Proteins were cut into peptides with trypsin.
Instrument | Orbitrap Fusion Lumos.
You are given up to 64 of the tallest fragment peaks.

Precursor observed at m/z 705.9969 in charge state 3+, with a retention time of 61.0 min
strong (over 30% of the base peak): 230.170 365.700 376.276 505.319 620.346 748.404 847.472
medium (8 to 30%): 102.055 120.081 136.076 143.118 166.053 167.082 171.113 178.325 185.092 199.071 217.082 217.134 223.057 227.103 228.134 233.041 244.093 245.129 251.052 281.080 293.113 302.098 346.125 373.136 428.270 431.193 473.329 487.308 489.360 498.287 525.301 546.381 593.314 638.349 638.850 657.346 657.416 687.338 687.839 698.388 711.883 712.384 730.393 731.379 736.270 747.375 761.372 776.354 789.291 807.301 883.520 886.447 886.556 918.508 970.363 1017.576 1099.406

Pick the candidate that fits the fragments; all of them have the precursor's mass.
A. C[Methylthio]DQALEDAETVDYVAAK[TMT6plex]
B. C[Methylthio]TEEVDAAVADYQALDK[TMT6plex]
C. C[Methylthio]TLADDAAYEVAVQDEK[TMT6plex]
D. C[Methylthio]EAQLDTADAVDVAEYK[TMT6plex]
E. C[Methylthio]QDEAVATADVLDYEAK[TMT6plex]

C

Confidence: 99%
Peak assignments: 376.276 [y1] | 505.319 [y2] | 620.346 [y3] | 748.404 [y4] | 847.472 [y5] | 918.508 [y6] | 1017.576 [y7] | 251.052 [b2] | 736.270 [b7] | 807.301 [b8] | 970.363 [b9] | 1099.406 [b10] | 487.308 [y2-H2O] | 730.393 [y4-H2O] | 731.379 [y4-NH3] | 365.700 [y4-H2O++] | 233.041 [b2-H2O] | 346.125 [b3-H2O] | 789.291 [b8-H2O] | 223.057 [a2] | 143.118 [int(VA-CO)] | 171.113 [int(VA)] | 228.134 [int(VQ)] | 244.093 [int(QD)] | 293.113 [int(YE)] | 302.098 [int(ADD)] | 373.136 [int(QDE)] | 102.055 [E immonium] | 136.076 [Y immonium] | 230.170 [tag ion]